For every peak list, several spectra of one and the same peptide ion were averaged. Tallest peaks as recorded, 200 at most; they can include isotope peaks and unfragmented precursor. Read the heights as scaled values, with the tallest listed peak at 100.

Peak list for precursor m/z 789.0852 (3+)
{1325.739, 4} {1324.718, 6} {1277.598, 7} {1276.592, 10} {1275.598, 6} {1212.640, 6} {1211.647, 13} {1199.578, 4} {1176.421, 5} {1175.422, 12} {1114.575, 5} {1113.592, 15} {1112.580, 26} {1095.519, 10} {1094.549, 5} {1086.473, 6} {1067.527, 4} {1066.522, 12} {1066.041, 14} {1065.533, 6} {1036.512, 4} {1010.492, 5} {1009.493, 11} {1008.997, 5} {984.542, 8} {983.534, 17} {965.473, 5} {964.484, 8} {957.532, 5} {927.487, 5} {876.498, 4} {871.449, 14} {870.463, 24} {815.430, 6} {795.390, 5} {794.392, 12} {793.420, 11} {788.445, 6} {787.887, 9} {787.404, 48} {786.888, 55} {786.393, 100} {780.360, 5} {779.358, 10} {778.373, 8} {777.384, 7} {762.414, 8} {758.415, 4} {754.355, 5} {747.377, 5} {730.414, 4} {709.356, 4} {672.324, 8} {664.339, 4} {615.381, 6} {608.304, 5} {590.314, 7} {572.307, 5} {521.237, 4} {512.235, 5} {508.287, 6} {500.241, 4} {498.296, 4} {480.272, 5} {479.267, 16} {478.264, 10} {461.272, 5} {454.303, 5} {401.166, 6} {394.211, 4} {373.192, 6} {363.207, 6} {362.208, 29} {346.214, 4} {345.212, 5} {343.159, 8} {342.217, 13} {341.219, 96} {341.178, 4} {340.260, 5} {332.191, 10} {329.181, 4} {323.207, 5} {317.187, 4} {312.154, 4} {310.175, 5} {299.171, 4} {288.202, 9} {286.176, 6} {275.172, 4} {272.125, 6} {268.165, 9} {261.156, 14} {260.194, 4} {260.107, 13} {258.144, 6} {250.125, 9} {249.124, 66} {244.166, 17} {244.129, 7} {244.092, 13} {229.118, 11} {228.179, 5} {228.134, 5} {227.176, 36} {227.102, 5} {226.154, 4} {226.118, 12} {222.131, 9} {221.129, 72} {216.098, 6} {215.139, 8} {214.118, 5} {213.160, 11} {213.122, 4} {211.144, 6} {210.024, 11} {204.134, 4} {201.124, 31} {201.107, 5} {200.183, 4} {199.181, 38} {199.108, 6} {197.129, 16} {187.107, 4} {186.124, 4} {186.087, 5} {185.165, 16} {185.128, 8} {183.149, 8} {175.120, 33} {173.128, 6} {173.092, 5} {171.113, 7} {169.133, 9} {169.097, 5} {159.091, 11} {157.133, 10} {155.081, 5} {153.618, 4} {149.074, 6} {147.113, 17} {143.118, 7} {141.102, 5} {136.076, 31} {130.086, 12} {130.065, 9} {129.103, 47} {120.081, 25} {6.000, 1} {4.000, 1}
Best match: ILLAQRPAHSDQAGLWEFAGGK
ID confidence: fairly confident
Modified residues: none
Formula: C107H165N31O30
Labelled peaks:
129.10	y1-18
199.18	a2
227.18	b2
120.08	imm. F
870.46	b16-18^2
147.11	y1
479.27	y5
261.16	y3
794.39	y7
130.09	y1-17
1009.49	b18-17^2 isotope
159.09	imm. W
332.19	y4
964.48	y9
778.37	y15-18^2
244.13	y3-17
795.39	y7 isotope
965.47	y9 isotope
608.30	y6
480.27	y5 isotope
1009.00	b18-17^2
340.26	b3
228.18	b2 isotope
200.18	a2 isotope
187.11	y2-17
204.13	y2
186.12	y2-18

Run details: Sample organism: Escherichia coli. How were the ions fragmented? By HCD.